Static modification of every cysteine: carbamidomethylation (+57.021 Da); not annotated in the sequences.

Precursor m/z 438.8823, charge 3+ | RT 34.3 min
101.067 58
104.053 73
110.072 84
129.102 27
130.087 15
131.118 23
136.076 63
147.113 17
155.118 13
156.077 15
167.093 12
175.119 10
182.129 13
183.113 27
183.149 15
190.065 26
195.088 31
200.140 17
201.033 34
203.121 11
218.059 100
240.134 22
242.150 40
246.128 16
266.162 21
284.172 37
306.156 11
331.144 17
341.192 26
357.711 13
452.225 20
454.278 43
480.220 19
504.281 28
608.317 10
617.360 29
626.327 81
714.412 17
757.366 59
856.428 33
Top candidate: GCIQVMGDLGHK (99%)
Modifications: only the fixed ones
Elemental formula: C54H91N17O17S2
Mass error: +2.3 ppm
Matched intensity: 61%
Bonds covered: 9 of 11
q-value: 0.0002
Neutral mass: 1313.625 Da
Residues the ladder does not order: G1-C2, G7-D8
Assignments: b2 at 218.059, Imm-H at 110.072, y6 at 626.327, Imm-M at 104.053, y7 at 757.366, y4 at 454.278, int IQ at 242.150, y2 at 284.172, y8 at 856.428, int GH at 195.088, y1-18 at 129.102, y3 at 341.192, a2 at 190.065, y2-18 at 266.162, b3 at 331.144, y1 at 147.113, y1-17 at 130.087, int GH-28 at 167.093, y6-18 at 608.317

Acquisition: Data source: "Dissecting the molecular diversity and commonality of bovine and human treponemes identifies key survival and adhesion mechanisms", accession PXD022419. Cleavage enzyme: trypsin. Measurements were performed with Q Exactive as the instrument.